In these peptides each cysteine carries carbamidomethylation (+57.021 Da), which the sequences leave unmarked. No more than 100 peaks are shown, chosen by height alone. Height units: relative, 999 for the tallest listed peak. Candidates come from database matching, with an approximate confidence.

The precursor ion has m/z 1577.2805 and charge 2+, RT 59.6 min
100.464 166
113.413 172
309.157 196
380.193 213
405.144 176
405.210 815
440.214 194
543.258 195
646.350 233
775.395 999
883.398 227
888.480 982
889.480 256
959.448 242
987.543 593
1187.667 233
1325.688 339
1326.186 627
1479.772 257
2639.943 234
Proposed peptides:
1. VGEM(ox)APPNAYTVTDLVEYSIVIEQLSNGK [strong]
PTMs: oxidation on M4
Chemical formula: C139H221N33O48S
Calculated monoisotopic mass: 3152.5587 Da
Mass error: -3.9 ppm
Intensity explained: 89%
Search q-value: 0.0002
Fragment annotation: 775.395 y7, 888.480 y8, 405.210 y4, 1326.186 y24^2 iso1, 987.543 y9, 1325.688 y24^2, 1479.772 y13, 889.480 y8 iso1, 1187.667 y11, 646.350 y6, 883.398 b9, 380.193 internal APPN, 309.157 internal PPN, 543.258 internal PPNAY, 440.214 b5-CH4SO, 405.144 internal GEM(ox)A

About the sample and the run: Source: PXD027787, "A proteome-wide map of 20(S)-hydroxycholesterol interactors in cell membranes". Source species: Mus musculus. Recorded for this sample: strain: NIH3T3; material: cell lysate; extract: biotinylated 20(S)-hydroxycholesterol probe pulldown. Protein digestion was performed with trypsin. These are HCD spectra.